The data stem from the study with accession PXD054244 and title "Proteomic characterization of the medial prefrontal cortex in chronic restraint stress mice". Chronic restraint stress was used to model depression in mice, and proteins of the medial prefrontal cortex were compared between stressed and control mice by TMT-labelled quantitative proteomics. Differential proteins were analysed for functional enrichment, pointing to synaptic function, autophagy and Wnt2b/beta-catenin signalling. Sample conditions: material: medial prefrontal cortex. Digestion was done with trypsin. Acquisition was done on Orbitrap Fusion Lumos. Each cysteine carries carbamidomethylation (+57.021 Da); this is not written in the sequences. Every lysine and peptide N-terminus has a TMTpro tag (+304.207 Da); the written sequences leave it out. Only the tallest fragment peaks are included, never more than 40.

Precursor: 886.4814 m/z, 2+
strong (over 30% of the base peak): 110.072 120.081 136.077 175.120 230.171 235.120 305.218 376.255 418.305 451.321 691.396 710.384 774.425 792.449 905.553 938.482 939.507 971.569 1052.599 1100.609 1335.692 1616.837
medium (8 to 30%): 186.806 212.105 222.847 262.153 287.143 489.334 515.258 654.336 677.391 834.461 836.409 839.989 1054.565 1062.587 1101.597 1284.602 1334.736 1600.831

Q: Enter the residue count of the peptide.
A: 13 residues.

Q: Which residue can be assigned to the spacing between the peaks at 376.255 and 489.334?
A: The observed gap, 113.079, agrees with the residue mass of leucine or isoleucine (L/I), 113.084.

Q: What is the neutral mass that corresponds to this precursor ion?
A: 1770.948 Da, obtained as 2 × (m/z − 1.00728).

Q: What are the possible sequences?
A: {"AITEDLDLYATSR": "99%"}

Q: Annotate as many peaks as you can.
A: 136.077 is imm(Y) | 175.120 is y1 | 262.153 is y2 | 305.218 is tag ion | 376.255 is b1 | 489.334 is b2 | 710.384 is y6 | 834.461 is b5 | 938.482 is y8 | 1062.587 is b7
Further peaks fit a co-eluting peptide: ISGETIFVTAPHEATAGIIGVNR (3+, m/z 886.49): 691.396 is b4 | 792.449 is b5 | 971.569 is y10 | 1052.599 is b7 | 1100.609 is y11